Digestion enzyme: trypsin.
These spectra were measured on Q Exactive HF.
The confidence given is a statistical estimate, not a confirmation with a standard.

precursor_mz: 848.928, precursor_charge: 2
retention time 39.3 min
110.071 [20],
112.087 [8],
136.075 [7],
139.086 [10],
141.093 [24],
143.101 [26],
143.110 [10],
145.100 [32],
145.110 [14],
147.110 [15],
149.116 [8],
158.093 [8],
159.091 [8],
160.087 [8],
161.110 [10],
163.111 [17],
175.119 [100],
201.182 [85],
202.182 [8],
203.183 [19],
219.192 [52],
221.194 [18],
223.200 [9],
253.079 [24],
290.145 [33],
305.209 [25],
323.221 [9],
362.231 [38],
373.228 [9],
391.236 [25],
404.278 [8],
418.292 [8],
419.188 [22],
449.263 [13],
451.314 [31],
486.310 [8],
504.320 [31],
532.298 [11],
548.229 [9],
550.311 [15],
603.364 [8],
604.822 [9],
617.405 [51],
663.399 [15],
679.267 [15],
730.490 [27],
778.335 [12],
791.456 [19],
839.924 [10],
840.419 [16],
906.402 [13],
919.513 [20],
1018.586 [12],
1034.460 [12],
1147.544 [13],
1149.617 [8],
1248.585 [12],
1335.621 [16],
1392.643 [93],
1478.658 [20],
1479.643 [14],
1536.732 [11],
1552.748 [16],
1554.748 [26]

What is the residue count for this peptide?
Residue count: 12.

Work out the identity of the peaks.
175.119 y1 +R, 290.145 y2 +D, 419.188 y3 +E, 548.229 y4 +E, 679.267 y5 +M, 778.335 y6 +V, 906.402 y7 +Q, 1034.460 y8 +Q, 1147.544 y9 +L, 1248.585 y10 +T, 1335.621 y11 +S, 362.231 b1 +(itraq8)-G, 449.263 b2 +S, 550.311 b3 +T, 663.399 b4 +L, 791.456 b5 +Q, 919.513 b6 +Q, 1018.586 b7 +V, 1149.617 b8 +M, 158.093 y1-NH3, 532.298 b3-H2O, 839.924 precursor-H2O^2+, 840.419 precursor-NH3^2+, 112.087 Imm-R-NH3

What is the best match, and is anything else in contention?
(itraq8)-GSTLQQVMEEDR (99%)

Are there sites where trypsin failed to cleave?
None present.

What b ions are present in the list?
b1, b2, b3, b4, b5, b6, b7 and b8.